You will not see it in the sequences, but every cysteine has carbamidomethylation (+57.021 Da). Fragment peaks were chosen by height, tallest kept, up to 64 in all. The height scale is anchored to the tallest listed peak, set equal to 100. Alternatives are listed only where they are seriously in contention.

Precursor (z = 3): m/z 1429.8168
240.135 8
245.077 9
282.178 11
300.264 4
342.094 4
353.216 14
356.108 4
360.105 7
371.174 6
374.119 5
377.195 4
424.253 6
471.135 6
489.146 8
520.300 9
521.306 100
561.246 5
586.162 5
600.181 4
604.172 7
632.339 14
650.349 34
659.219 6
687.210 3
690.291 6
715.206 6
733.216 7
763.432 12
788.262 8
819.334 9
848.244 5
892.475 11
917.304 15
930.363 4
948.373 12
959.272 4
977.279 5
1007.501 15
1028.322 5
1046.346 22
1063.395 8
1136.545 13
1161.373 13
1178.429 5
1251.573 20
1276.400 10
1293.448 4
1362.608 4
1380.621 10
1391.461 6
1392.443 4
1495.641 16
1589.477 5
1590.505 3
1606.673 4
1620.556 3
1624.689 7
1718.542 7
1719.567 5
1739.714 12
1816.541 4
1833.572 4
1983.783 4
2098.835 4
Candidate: K[Label:2H(4)]EDS[Phospho]DEEEDDDS[Phospho]EEDEEDDEDEDEDEDEIEPAAMK[Label:2H(4)]
How sure: 99%
Elemental formula: C158H225[2H]8N37O96P2S | Theoretical neutral mass: 4286.4186 Da | Backbone bonds with an ion: 22 of 34 | From protein: Nucleolin (NCL, P19338) | Protein positions: 142-176 | Taxon: Homo sapiens | Precursor neutral mass: 4286.429 Da | Order not fixed by the main ion series: K1-D3, S4-D5, D11-D18, D19-E20, M34-K35
Fragment annotation: int. PAA = 240.135; int. ED = 245.077; y2 = 282.178; int. EDD-H2O = 342.094; y3 = 353.216; int. DEE-H2O = 356.108; int. EDD = 360.105; int. PAAM = 371.174; int. DEE = 374.119; b3 = 377.195; y4 = 424.253; int. EEDD = 489.146; y5 = 521.306; b5-H3PO4 = 561.246; y6-H2O = 632.339; y6 = 650.349; b5 = 659.219; b11-H2O²⁺ = 687.210; b6-H3PO4 = 690.291; y7 = 763.432; b6 = 788.262; b7-H3PO4 = 819.334; y8 = 892.475; b7 = 917.304; b8-H3PO4 = 948.373; y9 = 1007.501; b8 = 1046.346; b9-H3PO4 = 1063.395; y10 = 1136.545; b9 = 1161.373; b10-H3PO4 = 1178.429; y11 = 1251.573; b10 = 1276.400; b11-H3PO4 = 1293.448; y12-H2O = 1362.608; y12 = 1380.621; y13 = 1495.641; b13-H3PO4 = 1589.477; y14-H2O = 1606.673; y14 = 1624.689; b14-H3PO4 = 1718.542; y15 = 1739.714; b15-H3PO4 = 1833.572; y17 = 1983.783

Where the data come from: Material from Homo sapiens was analysed. The sample: strain: Jurkat (CD22BBz CAR clone) co-incubated with NALM6; material: cells; time: 15 min co-incubation; extract: phosphopeptides (TiO2 and Fe-NTA enrichment); fraction: high pH fraction 5. Digested with trypsin. The instrument was Q Exactive HF-X, and the fragmentation method was HCD.